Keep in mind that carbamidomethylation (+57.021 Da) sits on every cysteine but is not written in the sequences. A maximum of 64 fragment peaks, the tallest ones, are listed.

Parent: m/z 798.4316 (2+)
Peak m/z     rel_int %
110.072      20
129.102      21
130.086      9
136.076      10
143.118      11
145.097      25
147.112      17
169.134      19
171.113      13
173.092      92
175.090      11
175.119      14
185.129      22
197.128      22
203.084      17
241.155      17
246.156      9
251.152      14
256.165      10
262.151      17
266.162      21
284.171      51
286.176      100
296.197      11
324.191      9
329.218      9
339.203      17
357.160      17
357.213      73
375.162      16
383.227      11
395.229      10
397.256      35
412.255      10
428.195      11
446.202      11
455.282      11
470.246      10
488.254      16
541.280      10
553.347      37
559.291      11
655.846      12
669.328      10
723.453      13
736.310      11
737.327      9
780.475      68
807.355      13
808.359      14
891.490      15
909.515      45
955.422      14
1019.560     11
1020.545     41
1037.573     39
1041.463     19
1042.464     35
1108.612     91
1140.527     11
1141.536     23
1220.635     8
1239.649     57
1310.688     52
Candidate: TAIAMAQEGGIGVIHK
Certainty: 0.99
Molecular formula: C69H118N20O21S
Error: -0.9 ppm
Share of listed intensity explained: 73%
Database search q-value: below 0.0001
Organism: Myxococcus xanthus
Observed mass: 1594.849 Da
Identified fragments:
110.072: imm H
129.102: y1-H2O
130.086: y1-NH3
143.118: int. GI-CO
145.097: a2
147.112: y1
171.113: int. GI
173.092: b2
175.090: int. AM-CO
185.129: int. AI
203.084: int. AM
251.152: int. IH
256.165: int. AIA
266.162: y2-H2O
284.171: y2
286.176: b3
329.218: a4
339.203: b4-H2O
357.213: b4
397.256: y3
470.246: b5-H2O
488.254: b5
541.280: b6-H2O
553.347: y5
559.291: b6
655.846: y13++
723.453: y7
780.475: y8
909.515: y9
1019.560: y10-H2O
1020.545: y10-NH3
1037.573: y10
1108.612: y11
1239.649: y12
1310.688: y13

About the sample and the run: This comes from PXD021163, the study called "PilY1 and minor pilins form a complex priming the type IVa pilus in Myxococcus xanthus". Organism: Myxococcus xanthus DK 1622. Conditions of this sample: strain: DK1622 derivative. Digestion of the proteins employed trypsin. Analysis was carried out on Q Exactive.